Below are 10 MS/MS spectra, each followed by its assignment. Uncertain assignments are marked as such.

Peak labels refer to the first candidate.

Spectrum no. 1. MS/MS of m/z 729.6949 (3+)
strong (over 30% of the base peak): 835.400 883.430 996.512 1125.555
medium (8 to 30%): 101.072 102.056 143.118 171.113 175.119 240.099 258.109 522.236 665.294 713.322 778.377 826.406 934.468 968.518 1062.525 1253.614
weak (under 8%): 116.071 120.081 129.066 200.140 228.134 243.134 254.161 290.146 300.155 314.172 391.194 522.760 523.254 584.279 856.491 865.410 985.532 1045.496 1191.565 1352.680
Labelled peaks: Imm-Q (101.072); Imm-E (102.056); internal LG-CO (143.118); internal LG (171.113); y1 (175.119); internal QV-CO (200.140); internal QV (228.134); internal EQ-H2O (240.099); internal EL (243.134); b2 (254.161); internal EQ (258.109); y2 (290.146); internal ELG (300.155); internal GIE(me) (314.172); y3 (391.194); y4 (522.236); y9-H2O 2+ (522.760); y9-NH3 2+ (523.254); b5 (584.279); y5 (665.294); b6 (713.322); y6 (778.377); b7 (826.406); y7 (835.400); b8-H2O (865.410); b8 (883.430); y8 (934.468); a9 (968.518); b9 (996.512); y9-NH3 (1045.496); y9 (1062.525); b10 (1125.555); y10 (1191.565); b11 (1253.614); b12 (1352.680)
Proposed sequence: RPNTDELGLEQVGIE(me)MTDR
Posterior probability: 90%
Mods: methylation on E15 | Calculated monoisotopic mass: 2186.0637 Da | Mass error: -0.4 ppm | Order taken from the database: R1-P2, N3-D5

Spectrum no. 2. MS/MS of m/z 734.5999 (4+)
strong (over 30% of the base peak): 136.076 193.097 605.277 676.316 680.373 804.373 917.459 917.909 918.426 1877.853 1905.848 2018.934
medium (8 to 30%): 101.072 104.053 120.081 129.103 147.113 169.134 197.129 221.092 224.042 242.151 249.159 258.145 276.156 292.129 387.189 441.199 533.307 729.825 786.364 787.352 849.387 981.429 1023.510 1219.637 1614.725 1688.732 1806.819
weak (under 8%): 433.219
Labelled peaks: Imm-Q (101.072); Imm-F (120.081); y1-H2O (129.103); Imm-Y (136.076); y1 (147.113); a2 (193.097); b2 (221.092); internal LQ (242.151); y2-H2O (258.145); y2 (276.156); b3 (292.129); y3-H2O (387.189); y5 (605.277); y6 (676.316); y7-H2O (786.364); y7-NH3 (787.352); y7 (804.373); y8 (917.459); b15-H2O (1688.732); a17 (1877.853); b17 (1905.848); b18 (2018.934)
Proposed sequence: GYAVGQFNLNNLEFTQAILQAAEEEK and a calcium ion in place of two protons (+37.947 Da), position not fixed by the fragments
Posterior probability: 40%

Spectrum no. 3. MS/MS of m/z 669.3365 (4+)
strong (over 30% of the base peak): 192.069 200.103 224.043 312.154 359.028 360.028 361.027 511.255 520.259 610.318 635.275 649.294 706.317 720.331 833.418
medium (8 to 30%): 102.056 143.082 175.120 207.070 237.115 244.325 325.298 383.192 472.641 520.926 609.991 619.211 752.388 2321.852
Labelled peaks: a1 (102.056); internal AA (143.082); y1 (175.120); internal AQ (200.103); b3-H2O (312.154); b4-H2O (383.192); b5-H2O (511.255); y4 (520.259); b6-H2O (610.318); y5 (649.294); y6 (720.331); b8-H2O (752.388); y7 (833.418)
Proposed sequence: ESIAQVAAISAADEEVGSLIAEAME(me)R
Posterior probability: 35%

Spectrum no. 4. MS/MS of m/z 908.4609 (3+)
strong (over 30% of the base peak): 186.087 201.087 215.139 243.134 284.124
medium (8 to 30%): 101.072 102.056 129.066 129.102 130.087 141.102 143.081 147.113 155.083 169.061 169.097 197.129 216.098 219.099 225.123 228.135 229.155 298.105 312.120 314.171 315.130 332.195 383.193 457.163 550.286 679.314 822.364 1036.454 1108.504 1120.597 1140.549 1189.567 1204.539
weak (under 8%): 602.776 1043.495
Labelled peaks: Imm-Q (101.072); a1 (102.056); y1-H2O (129.102); y1-NH3 (130.087); internal PA-CO (141.102); y1 (147.113); internal PA (169.097); internal AN (186.087); internal EA (201.087); a2 (215.139); internal NT (216.098); b2-H2O (225.123); internal LN (228.135); b2 (243.134); internal PAD (284.124); y3 (332.195); internal PADV (383.193); y11 2+ (602.776); y6 (679.314); y7 (822.364); y9 (1036.454); y10-CH4SO (1043.495); b10 (1120.597); y11-CH4SO (1140.549); y11 (1204.539)
Proposed sequence: ELLNTLADHLLANTPADVE(me)EAM(ox)GQK
Posterior probability: 35%

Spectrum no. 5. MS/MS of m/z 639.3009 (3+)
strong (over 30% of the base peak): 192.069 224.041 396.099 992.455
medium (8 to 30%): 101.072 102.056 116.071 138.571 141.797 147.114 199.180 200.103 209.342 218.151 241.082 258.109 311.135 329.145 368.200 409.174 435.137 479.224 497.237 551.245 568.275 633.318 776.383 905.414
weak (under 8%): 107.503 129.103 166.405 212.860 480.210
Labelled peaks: a1 (101.072); Imm-E (102.056); y1-H2O (129.103); y1 (147.114); b2 (200.103); y2 (218.151); b3-H2O (311.135); b3 (329.145); b4-NH3 (409.174); b5-H2O (479.224); b5-NH3 (480.210); b5 (497.237); b6-NH3 (551.245); b6 (568.275); y6 (633.318); y7 (776.383); y8 (905.414); y9 (992.455)
Proposed sequence: QAEPAAQEVSEE(me)AQSEAK
Posterior probability: 75%
Other possibilities: QAEPAAQEVSE(me)EAQSEAK, probability 10%

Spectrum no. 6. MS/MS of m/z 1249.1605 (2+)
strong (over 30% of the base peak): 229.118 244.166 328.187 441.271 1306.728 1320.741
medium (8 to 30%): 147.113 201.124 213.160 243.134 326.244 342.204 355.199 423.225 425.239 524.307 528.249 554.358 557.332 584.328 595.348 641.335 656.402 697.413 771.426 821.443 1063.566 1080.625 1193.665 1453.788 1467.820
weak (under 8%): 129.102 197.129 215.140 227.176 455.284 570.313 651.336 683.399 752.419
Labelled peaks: y1-H2O (129.102); y1 (147.113); internal PV (197.129); a2 (201.124); internal LV (213.160); internal LE-CO (215.140); internal IL (227.176); b2 (229.118); internal LE (243.134); y2 (244.166); internal LVI (326.244); b3 (328.187); y3-H2O (355.199); internal PEPV (423.225); internal PVID (425.239); b4 (441.271); internal VILE (455.284); internal PVIDV (524.307); b5 (554.358); y5 (557.332); internal PVIDVA (595.348); internal PEPVID (651.336); y6 (656.402); b6 (683.399); b7-H2O (752.419); y7 (771.426); y10 (1080.625); y12 (1306.728); y13 (1453.788)
Proposed sequence: DLVILESME(me)FPEPVIDVAIEPK
Posterior probability: 45%
Other possibilities: DLVILESMEFPE(me)PVIDVAIEPK, probability 40%

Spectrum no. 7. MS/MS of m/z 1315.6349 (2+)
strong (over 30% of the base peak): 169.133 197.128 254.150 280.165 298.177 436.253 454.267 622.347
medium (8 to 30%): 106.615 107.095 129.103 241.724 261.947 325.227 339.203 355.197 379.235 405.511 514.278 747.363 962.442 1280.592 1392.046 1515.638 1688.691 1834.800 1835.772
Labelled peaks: none
Proposed sequence: unidentified

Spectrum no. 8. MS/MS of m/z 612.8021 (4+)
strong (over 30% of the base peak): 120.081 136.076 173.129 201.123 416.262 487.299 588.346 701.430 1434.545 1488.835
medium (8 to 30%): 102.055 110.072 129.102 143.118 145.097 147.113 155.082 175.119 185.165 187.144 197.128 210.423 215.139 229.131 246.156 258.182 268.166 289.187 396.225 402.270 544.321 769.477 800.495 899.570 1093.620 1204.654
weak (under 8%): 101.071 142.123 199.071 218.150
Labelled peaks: Imm-Y (136.076); y1 (175.119); a2 (187.144); b2-H2O (197.128); b2 (215.139); y2-NH3 (229.131); y2 (246.156); y4 (416.262); y5 (487.299); y6 (588.346); y7 (701.430); y8 (800.495); y9 (899.570)
Proposed sequence: ITGTSNYEDTAGSDIVVITAGIAR, carrying an aluminium ion in place of three protons (+23.958 Da) at an undetermined site
Posterior probability: 40%

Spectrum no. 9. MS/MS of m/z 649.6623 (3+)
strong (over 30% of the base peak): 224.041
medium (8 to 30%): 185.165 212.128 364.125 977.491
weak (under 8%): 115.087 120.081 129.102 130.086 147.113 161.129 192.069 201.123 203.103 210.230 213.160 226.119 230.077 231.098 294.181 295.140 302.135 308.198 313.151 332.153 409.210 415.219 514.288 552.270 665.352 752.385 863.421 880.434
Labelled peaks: Imm-F (120.081); y1-H2O (129.102); y1-NH3 (130.086); y1 (147.113); a2 (185.165); b2 (213.160); y2 (294.181); internal PQS-H2O (295.140); internal TEA (302.135); internal PQS (313.151); y3 (409.210); internal TEAL (415.219); b5 (514.288); y4 (552.270); y5 (665.352); y6 (752.385); y7-NH3 (863.421); y8 (977.491)
Proposed sequence: LVTEALDNNPQSIE(me)DFK
Posterior probability: 85%
Mods: methylation on E14 | Calculated monoisotopic mass: 1945.9633 Da | Mass error: +0.9 ppm | Order taken from the database: L1-V2, T3-A5, L6-N9, P10-Q11

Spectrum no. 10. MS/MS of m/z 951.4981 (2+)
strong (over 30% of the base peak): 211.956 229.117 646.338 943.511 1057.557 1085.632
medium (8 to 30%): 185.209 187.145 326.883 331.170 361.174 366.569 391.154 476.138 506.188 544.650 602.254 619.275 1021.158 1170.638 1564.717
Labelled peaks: none
Proposed sequence: no reliable match

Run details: The sample material stems from Bacillus subtilis subsp. subtilis str. 168. Enzymatic digestion was performed using trypsin. Measurements were performed with Q Exactive as the instrument.